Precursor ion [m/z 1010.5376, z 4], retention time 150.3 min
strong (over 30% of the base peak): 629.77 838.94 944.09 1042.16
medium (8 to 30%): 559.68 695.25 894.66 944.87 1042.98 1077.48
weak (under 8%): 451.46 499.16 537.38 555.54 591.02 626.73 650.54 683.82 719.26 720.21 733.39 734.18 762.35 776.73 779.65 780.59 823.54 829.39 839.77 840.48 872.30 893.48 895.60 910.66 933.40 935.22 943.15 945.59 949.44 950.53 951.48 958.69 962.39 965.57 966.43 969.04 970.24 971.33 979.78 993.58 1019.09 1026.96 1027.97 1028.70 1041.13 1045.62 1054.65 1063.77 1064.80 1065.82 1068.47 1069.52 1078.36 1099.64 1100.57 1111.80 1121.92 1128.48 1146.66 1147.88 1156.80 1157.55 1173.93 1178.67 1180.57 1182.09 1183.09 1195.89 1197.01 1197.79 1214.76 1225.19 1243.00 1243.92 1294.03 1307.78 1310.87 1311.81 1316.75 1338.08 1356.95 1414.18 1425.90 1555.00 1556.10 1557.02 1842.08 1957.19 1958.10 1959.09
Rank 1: (tmtpro)-TMLEDLGMDDEGDDDPVPLPNVN(deam)AAILK(tmtpro)K(tmtpro)
Est. probability: 70%
Runners-up: (tmtpro)-TMLEDLGMDDEGDDDPVPLPN(deam)VNAAILK(tmtpro)K(tmtpro) [25%]
The fragments leave the site open.
Neutral mass: 4038.121 Da
Assignments (best match): y1 (451.46), y3^2 (499.16), y4^2 (555.54), b3 (650.54), y14^3 (695.25), b4 (779.65), b4 M+1 (780.59), y10^2 (838.94), b5 (894.66), b5 M+1 (895.60), y12^2 (944.09), b15-18^2 (970.24), y14^2 (1042.16), b7 (1064.80), b7 M+1 (1065.82), y16^2 (1157.55), b8 (1195.89), b9 (1310.87), b9 M+1 (1311.81), b11 (1555.00), b11 M+1 (1556.10), b15 (1957.19), b15 M+1 (1958.10)

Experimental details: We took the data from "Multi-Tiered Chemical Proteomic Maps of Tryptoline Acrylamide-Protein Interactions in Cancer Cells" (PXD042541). Sampled organism(s): Homo sapiens. Sample conditions: strain: Ramos; material: cells. Cleavage enzyme: trypsin. The spectra were recorded with CID fragmentation. Fragments were measured at unit resolution, so match them within 0.5 m/z.